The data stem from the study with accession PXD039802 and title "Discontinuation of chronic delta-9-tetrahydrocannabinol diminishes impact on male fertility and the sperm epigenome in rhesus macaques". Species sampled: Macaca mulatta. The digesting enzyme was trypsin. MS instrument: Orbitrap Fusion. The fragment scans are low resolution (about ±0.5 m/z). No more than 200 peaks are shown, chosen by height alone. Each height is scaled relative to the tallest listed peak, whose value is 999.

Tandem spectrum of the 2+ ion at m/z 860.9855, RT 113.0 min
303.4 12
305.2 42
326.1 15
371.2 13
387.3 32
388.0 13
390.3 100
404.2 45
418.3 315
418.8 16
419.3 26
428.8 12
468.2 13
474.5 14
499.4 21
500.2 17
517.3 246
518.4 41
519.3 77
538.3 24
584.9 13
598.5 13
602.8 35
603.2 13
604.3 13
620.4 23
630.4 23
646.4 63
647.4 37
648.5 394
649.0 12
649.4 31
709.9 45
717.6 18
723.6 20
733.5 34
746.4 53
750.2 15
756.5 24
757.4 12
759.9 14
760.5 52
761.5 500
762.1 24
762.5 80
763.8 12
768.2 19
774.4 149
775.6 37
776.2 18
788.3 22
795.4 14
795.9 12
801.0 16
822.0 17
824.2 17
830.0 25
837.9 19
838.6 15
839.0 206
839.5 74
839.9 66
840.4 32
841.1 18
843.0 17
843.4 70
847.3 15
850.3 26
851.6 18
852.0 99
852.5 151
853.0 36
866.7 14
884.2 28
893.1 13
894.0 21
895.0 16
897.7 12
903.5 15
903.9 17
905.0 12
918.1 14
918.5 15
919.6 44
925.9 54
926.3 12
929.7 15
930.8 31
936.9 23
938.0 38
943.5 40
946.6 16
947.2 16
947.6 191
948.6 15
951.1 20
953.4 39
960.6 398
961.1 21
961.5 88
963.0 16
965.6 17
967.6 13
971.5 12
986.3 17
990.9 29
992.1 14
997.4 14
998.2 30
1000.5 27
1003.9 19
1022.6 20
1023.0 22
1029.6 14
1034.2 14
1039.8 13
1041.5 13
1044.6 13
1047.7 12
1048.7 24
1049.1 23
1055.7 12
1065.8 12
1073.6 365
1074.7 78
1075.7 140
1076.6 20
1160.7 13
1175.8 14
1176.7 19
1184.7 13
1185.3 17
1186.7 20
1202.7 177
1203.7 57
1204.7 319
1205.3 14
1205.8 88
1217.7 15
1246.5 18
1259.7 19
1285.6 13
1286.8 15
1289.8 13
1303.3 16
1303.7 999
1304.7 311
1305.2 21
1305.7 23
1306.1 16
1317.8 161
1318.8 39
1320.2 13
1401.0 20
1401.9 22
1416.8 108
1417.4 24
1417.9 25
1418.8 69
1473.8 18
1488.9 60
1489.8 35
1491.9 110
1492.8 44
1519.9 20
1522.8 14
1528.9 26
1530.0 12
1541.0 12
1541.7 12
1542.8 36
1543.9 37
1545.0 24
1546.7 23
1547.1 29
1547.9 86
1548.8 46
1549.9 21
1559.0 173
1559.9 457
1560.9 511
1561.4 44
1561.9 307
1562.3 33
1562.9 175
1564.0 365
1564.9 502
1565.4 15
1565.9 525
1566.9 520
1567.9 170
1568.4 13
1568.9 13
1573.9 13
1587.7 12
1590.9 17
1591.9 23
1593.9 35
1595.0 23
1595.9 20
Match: [TMTpro]-ITEIWQELTQR, probability 99%
Elemental formula: C71[13C]7H126N18[15N]2O23
Calculated mass: 1719.9480 Da
Backbone bonds with an ion: 9 of 10
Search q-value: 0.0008
Order not fixed by the main ion series: Q10-R11
Labelled peaks: 404.2 -> y3, 517.3 -> y4, 646.4 -> y5, 774.4 -> y6, 960.6 -> y7, 1073.6 -> y8, 1202.7 -> y9, 1303.7 -> y10, 418.3 -> b1, 519.3 -> b2, 648.5 -> b3, 761.5 -> b4, 947.6 -> b5, 1075.7 -> b6, 1204.7 -> b7, 1317.8 -> b8, 1418.8 -> b9, 387.3 -> y3-NH3, 499.4 -> y4-H2O, 756.5 -> y6-H2O, 630.4 -> b3-H2O, 1186.7 -> b7-H2O, 1401.9 -> b9-NH3, 1528.9 -> b10-H2O, 390.3 -> a1, 620.4 -> a3, 733.5 -> a4, 919.6 -> a5, 852.0 -> precursor-H2O++, 518.4 -> y4 M+1, 775.6 -> y6 M+1, 948.6 -> b5 M+1, 1074.7 -> y8 M+1, 1076.6 -> b6 M+1, 1203.7 -> y9 M+1, 1304.7 -> y10 M+1, 1318.8 -> b8 M+1, 1530.0 -> b10-H2O M+1